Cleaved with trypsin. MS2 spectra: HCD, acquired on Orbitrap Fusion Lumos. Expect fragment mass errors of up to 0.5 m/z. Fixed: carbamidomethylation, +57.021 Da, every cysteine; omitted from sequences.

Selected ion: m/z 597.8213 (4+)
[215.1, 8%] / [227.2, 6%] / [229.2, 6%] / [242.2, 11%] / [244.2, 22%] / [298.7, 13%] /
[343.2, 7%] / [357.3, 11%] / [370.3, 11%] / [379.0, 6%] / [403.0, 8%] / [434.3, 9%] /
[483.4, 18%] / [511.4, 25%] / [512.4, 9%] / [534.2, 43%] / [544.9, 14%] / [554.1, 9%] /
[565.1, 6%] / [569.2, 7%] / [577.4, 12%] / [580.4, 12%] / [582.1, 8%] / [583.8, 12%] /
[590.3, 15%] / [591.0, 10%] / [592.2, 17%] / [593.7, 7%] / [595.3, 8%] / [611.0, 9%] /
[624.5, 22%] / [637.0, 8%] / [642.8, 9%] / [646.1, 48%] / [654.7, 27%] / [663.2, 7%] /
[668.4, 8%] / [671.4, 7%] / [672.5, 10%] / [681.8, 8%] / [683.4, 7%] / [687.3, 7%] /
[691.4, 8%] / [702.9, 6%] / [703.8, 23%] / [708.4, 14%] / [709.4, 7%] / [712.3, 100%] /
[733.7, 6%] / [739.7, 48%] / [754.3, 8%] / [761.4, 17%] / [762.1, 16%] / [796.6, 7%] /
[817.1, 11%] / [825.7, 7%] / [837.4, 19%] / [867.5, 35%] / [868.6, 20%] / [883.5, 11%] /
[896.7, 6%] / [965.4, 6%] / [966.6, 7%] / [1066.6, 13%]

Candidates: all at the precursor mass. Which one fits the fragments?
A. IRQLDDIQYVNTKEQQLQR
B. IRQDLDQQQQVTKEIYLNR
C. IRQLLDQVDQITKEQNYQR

Selected: C, IRQLLDQVDQITKEQNYQR. Matched b and y ions by option: 4 for A, 3 for B and 19 for C.

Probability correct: 0.99
Ion assignments:
- y4+, 580.4
- y5+, 708.4
- y6+, 837.4
- y7+, 965.4
- y8+, 1066.6
- y8++, 534.2
- y9++, 590.3
- y10++, 654.7
- y12++, 761.4
- y13++, 825.7
- b4+, 511.4
- b5+, 624.5
- b6+, 739.7
- b7+, 867.5
- b7++, 434.3
- b8+, 966.6
- y5-NH3+, 691.4
- y11-H2O++, 702.9
- a2+, 242.2
- a3+ or b6++, 370.3
- y7++ or a4+, 483.4
- y11++ or b12++, 712.3
- b4+ isotope, 512.4
- y5+ isotope, 709.4
- b7+ isotope, 868.6